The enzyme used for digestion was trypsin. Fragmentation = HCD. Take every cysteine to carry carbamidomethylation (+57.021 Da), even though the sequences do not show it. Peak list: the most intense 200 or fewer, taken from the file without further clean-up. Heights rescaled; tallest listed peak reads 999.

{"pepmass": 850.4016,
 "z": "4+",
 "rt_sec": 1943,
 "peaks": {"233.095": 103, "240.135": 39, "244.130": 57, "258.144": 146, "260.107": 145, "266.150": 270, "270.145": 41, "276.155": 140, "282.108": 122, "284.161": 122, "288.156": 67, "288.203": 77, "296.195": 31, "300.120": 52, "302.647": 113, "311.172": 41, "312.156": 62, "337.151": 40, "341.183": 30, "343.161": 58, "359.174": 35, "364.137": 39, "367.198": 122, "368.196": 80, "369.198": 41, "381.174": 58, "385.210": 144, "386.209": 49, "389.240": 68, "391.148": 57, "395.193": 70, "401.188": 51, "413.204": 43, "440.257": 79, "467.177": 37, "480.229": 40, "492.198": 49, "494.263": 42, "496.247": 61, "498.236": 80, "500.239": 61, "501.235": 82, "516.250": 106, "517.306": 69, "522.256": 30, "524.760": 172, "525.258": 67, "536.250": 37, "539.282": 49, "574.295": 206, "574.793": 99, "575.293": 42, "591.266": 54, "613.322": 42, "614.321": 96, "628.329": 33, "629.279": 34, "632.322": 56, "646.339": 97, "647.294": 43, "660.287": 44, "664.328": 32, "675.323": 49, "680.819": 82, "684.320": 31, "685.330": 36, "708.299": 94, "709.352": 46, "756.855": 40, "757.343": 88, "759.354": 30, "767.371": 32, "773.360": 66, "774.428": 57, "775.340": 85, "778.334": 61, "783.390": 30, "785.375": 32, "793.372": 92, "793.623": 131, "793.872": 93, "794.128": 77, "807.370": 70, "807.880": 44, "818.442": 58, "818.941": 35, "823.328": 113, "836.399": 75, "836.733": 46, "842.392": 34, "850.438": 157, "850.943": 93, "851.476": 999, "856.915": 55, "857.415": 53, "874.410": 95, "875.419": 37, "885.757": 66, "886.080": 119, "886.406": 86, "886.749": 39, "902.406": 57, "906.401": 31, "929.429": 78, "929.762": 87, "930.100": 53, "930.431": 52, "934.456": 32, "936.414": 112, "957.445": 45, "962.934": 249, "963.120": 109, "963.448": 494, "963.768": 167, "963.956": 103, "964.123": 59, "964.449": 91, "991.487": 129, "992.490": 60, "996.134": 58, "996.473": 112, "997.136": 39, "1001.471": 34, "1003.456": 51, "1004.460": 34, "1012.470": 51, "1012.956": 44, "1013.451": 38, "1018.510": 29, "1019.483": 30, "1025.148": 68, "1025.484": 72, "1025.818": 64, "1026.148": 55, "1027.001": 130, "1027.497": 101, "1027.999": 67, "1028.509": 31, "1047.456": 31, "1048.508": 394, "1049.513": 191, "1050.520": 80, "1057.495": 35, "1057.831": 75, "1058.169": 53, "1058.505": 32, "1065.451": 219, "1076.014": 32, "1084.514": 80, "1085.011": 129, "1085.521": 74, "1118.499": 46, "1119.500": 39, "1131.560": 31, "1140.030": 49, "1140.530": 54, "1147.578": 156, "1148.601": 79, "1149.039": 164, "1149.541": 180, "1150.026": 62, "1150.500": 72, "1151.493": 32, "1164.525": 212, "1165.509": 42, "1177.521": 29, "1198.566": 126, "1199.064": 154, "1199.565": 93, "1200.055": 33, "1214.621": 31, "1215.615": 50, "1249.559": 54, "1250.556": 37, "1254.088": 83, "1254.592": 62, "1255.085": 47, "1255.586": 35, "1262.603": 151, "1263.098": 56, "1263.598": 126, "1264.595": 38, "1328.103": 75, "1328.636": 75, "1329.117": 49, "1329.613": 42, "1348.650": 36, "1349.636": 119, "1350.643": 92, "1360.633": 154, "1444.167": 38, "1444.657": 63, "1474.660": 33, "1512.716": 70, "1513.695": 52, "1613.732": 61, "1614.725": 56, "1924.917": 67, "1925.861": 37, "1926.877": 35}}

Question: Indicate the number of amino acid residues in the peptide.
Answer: Length: 30 residues.

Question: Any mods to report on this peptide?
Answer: The answer is no.

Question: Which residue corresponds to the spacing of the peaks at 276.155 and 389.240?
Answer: Observed 113.085, residue mass 113.084, matched to leucine or isoleucine (L/I).

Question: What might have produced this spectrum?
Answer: IDPSVTMMQVEDKPDVTYSDVGGCKEQIEK
Match confidence: high, 99%

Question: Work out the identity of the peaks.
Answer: 276.155: y(2)+, 389.240: y(3)+, 517.306: y(4)+, 646.339: y(5)+, 774.428: y(6)+, 934.456: y(7)+, 312.156: y(7)+++, 991.487: y(8)+, 496.247: y(8)++, 1048.508: y(9)+, 524.760: y(9)++, 1147.578: y(10)+, 574.295: y(10)++, 1262.603: y(11)+, 1349.636: y(12)+, 675.323: y(12)++, 1512.716: y(13)+, 756.855: y(13)++, 1613.732: y(14)+, 807.370: y(14)++, 856.915: y(15)++, 1924.917: y(17)+, 962.934: y(17)++, 1027.001: y(18)++, 1084.514: y(19)++, 1149.039: y(20)++, 1198.566: y(21)++, 1328.103: y(23)++, 885.757: y(23)+++, 929.429: y(24)+++, 1444.167: y(25)++, 963.120: y(25)+++, 996.134: y(26)+++, 1025.148: y(27)+++, 1057.495: y(28)+++, 793.372: y(28)++++, 413.204: b(4)+, 613.322: b(6)+, 1003.456: b(9)+, 258.144: y(2)-H2O+, 628.329: y(5)-H2O+, 516.250: y(9)-NH3++, 1076.014: y(19)-NH3++, 1140.030: y(20)-H2O++, 1254.088: y(22)-NH3++, 395.193: b(4)-H2O+, 494.263: b(5)-H2O+, 385.210: a(4)+, 233.095: int. TM, 244.130: int. DK, 260.107: int. MQ, 266.150: int. PSV-H2O, 270.145: int. SVT-H2O, 282.108: int. DPS-H2O, 284.161: int. PSV, 288.156: int. SVT, 300.120: int. DPS, 341.183: int. DKP, 359.174: int. MQV, 364.137: int. TMM, 391.148: int. MMQ, 467.177: int. TYSD, 492.198: int. TMMQ, 500.239: int. EQIE, 647.294: int. PSVTMM, 525.258: y(9)++ M+1, 574.793: y(10)++ M+1, 575.293: y(10)++ M+2, 793.623: y(28)++++ M+1, 793.872: y(28)++++ M+2, 794.128: y(28)++++ M+3, 857.415: y(15)++ M+1, 929.762: y(24)+++ M+1, 930.100: y(24)+++ M+2, 930.431: y(24)+++ M+3, 992.490: y(8)+ M+1, 996.473: y(26)+++ M+1, 1004.460: b(9)+ M+1, 1025.484: y(27)+++ M+1, 1025.818: y(27)+++ M+2, 1026.148: y(27)+++ M+3, 1027.497: y(18)++ M+1, 1027.999: y(18)++ M+2, 1028.509: y(18)++ M+3, 1049.513: y(9)+ M+1, 1050.520: y(9)+ M+2, 1057.831: y(28)+++ M+1, 1058.169: y(28)+++ M+2, 1058.505: y(28)+++ M+3, 1085.011: y(19)++ M+1, 1085.521: y(19)++ M+2, 1140.530: y(20)-H2O++ M+1, 1149.541: y(20)++ M+1, 1199.064: y(21)++ M+1, 1199.565: y(21)++ M+2, 1254.592: y(22)-NH3++ M+1, 1255.085: y(22)-NH3++ M+2, 1255.586: y(22)-NH3++ M+3, 1263.598: y(11)+ M+1, 1264.595: y(11)+ M+2, 1350.643: y(12)+ M+1, 1444.657: y(25)++ M+1, 1614.725: y(14)+ M+1